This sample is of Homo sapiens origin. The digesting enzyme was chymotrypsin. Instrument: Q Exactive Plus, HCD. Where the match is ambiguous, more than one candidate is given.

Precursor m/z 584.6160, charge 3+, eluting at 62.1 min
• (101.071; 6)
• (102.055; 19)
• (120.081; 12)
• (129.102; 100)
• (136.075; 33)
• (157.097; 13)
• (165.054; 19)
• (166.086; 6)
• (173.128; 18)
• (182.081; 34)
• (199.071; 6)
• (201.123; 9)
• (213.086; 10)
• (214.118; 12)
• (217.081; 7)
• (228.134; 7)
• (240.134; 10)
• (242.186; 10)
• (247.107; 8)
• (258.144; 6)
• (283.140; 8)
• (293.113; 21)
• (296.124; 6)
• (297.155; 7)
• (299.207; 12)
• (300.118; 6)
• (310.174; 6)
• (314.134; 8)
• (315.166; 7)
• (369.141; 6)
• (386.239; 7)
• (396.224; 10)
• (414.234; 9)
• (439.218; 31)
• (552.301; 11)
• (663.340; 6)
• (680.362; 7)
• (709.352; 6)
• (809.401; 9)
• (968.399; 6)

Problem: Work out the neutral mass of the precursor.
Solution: 1750.826 Da, found by subtracting 1.00728 from the m/z and multiplying the difference by 3.

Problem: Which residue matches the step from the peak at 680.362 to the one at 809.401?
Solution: Gap of 129.039 observed, consistent with residue mass 129.043 for glutamate (E).

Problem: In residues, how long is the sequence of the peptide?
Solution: Number of residues: 16.

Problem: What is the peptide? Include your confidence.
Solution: VGGLSPDTSEEQIKEY [very high]

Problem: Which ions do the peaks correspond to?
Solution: 129.102 a2+, 182.081 y1+, 136.075 imm Y, 439.218 y3+, 293.113 y2-H2O+, 102.055 imm E, 173.128 int LS-CO, 157.097 b2+, 214.118 b3+, 552.301 y4+, 242.186 int IK, 396.224 b5-H2O+, 213.086 int PD, 240.134 int KE-H2O, 809.401 y6+, 414.234 b5+, 201.123 int LS, 314.134 int PDT, 228.134 int GGL, 680.362 y5+, 217.081 int DT, 315.166 int GGLS, 386.239 a5+, 101.071 imm Q, 296.124 int PDT-H2O, 300.118 int SPD, 663.340 y5-NH3+, 258.144 int KE, 709.352 b8-H2O+, 199.071 int DT-H2O

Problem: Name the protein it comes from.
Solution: Heterogeneous nuclear ribonucleoprotein D-like (HNRNPDL, O14979), residues 237 to 252.

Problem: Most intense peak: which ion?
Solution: The ion at m/z 129.102 is a2+, corresponding to the first 2 residues (VG), charge 1+, minus CO.

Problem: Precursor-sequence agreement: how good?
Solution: Error in ppm: 0.0 (calculated m/z 584.6160).